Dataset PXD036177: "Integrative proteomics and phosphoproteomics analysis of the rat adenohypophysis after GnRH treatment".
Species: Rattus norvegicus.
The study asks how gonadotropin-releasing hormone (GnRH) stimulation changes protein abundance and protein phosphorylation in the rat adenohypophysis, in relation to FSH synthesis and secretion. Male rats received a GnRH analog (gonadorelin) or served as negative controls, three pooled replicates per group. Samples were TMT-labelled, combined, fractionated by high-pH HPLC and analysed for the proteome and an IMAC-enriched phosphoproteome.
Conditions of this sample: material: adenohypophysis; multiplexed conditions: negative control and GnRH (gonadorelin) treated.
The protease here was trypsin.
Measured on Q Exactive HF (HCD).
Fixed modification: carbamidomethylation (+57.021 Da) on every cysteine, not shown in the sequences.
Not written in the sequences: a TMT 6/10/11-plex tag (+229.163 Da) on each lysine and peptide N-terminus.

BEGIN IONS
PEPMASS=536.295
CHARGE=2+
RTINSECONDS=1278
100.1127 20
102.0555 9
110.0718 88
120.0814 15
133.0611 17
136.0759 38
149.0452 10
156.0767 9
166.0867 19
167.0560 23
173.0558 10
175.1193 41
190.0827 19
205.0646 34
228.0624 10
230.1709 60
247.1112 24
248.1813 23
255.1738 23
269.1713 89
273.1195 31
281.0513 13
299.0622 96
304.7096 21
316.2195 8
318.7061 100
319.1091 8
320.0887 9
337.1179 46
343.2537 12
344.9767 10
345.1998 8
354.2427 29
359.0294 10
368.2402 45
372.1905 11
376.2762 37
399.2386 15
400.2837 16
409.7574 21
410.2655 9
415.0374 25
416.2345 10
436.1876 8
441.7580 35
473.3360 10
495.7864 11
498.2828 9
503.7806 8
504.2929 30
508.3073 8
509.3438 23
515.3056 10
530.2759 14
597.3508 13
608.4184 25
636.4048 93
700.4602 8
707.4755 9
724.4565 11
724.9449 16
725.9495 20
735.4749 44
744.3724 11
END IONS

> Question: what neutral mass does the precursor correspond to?
1070.575 Da [(m/z − 1.00728) × 2].

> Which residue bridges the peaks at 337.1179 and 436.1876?
The residue mass of valine (V) is 99.0684, which matches the gap of 99.0697.

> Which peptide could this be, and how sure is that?
LGHVVM[Oxidation]GN - high, 99%

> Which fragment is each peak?
110.0718 imm. H, 133.0611 y1, 173.0558 y2-NH3, 190.0827 y2, 230.1709 intact tag, 273.1195 y3-CH4SO, 318.7061 b4++, 319.1091 y3-H2O, 320.0887 y3-NH3, 337.1179 y3, 343.2537 b1, 368.2402 b5++, 372.1905 y4-CH4SO, 436.1876 y4, 441.7580 b6++, 504.2929 parent-CH4SO++, 509.3438 a3, 636.4048 b4, 707.4755 a5, 735.4749 b5

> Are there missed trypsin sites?
No missed sites.

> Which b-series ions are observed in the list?
b1, b4, b5 and b6.

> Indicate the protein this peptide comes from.
Eukaryotic translation initiation factor 3 subunit E (Eif3e, Q641X8), residues 388 to 395; the same sequence is also encoded elsewhere (other genes: 1).